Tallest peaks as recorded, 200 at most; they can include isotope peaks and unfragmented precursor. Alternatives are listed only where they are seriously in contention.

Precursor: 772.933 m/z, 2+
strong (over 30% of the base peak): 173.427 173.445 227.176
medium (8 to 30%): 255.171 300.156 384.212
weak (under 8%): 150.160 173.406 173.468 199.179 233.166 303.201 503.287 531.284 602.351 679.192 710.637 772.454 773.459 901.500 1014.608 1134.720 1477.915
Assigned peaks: a2 = 227.176 | b2 = 255.171 | internal-IEG = 300.156 | y3 = 303.201 | b3 = 384.212 | y5 = 503.287 | b4 = 531.284 | y6 = 602.351 | y9 = 901.500
Rank 1: (+42.01)-IVEFIEGIVAEVGK [good, 85%]
Elemental formula: C72H117N15O22
Theoretical neutral mass: 1543.8498 Da
Matched intensity: 38%
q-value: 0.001
From protein: Polyribonucleotide nucleotidyltransferase (pnp, Q18BI4)
Protein's organism: Clostridioides difficile

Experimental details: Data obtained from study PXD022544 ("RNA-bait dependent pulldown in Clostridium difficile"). The origin of the sample is Clostridioides difficile 630. RNA-binding proteins of Clostridium difficile strain 630 were captured from cell lysate with biotinylated bait RNAs on streptavidin beads and identified by mass spectrometry. Protease: trypsin. The peptide ions were fragmented by HCD; the mass spectrometer was Orbitrap Fusion.